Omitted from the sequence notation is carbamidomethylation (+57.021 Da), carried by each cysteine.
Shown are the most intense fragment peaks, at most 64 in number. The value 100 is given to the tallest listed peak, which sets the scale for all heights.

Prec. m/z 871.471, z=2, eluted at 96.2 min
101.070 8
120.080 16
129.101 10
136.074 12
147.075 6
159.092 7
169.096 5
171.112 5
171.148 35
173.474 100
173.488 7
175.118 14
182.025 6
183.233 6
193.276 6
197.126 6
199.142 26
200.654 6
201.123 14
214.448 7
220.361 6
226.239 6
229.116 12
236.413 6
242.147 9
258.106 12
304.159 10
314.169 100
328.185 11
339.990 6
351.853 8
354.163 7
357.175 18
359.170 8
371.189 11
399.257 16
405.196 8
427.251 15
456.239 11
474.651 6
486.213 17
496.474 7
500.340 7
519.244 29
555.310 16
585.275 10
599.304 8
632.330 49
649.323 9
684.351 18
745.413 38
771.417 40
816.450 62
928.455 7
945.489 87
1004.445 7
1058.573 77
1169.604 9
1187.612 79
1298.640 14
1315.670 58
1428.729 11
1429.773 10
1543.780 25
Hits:
1. VVDLQELEAIINTER [near certain]
Chemical formula: C75H128N20O27; Calculated mass: 1740.9258 Da; Share of listed intensity explained: 71%; Bond coverage: 12 of 14; Protein: Zinc-binding protein A33 (H4Q32_004326, A0ABQ8MY51); Species: Labeo rohita; Observed mass: 1740.927 Da; Stretches of unproven order: N12-T13
Labelled peaks: imm. Q 101.070, a2 171.148, y1 175.118, b2 199.142, int(DL-CO) 201.123, int(DL) 229.116, int(LQ) 242.147, int(QE) 258.106, y2 304.159, b3 314.169, int(VDL) 328.185, int(DLQ) 357.175, int(LQE) 371.189, a4 399.257, b4 427.251, int(VDLQ) 456.239, int(DLQE) 486.213, y4 519.244, b5 555.310, y5 632.330, b6 684.351, y6 745.413, y7 816.450, y8-NH3 928.455, y8 945.489, y9 1058.573, y10-H2O 1169.604, y10 1187.612, y11-NH3 1298.640, y11 1315.670, y13 1543.780

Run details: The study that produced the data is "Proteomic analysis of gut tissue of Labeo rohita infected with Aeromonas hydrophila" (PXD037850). Species: Labeo rohita. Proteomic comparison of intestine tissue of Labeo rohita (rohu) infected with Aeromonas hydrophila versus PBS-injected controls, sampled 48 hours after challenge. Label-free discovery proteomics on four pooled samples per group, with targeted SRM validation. Digested with trypsin. Precursors were fragmented using HCD; instrument: Orbitrap Fusion.